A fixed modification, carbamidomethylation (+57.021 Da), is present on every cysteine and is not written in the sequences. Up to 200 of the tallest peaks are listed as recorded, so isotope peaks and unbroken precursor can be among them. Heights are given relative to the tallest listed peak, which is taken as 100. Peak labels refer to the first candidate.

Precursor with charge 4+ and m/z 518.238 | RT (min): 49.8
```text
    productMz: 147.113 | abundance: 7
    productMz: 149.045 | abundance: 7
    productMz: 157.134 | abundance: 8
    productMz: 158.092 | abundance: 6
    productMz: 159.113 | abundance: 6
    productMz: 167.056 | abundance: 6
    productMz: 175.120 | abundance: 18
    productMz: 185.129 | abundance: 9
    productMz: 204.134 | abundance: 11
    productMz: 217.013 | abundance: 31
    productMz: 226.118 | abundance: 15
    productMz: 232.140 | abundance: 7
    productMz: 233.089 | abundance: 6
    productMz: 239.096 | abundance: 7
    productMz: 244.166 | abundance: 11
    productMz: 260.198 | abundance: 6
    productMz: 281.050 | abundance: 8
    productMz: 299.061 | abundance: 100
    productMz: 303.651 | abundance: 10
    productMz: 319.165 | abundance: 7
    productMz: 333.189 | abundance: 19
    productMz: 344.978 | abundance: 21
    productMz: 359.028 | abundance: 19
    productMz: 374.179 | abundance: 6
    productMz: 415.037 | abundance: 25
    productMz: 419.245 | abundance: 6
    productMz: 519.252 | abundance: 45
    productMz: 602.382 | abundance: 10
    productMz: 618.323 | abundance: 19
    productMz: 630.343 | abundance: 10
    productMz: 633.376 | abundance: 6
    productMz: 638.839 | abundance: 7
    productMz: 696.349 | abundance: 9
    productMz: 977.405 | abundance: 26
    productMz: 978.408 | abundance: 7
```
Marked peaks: [(977.41, "b7"), (618.32, "y6"), (333.19, "y3"), (175.12, "y1"), (978.41, "b7 13C"), (232.14, "y2"), (158.09, "y1-NH3")]
Possible identities:
  FMHHYNFPQYSVGETGR [0.90]
Mods: none
Elemental formula: C94H128N26O26S
Monoisotopic mass: 2068.9214 Da
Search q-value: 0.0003

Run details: The biological material was derived from Streptococcus mutans serotype C. Recorded for this sample: material: cytoplasmic membrane; medium: Terleckyj defined medium; genotype: srtA deletion. The digesting enzyme was trypsin. Tandem mass spectra were obtained on Q Exactive HF.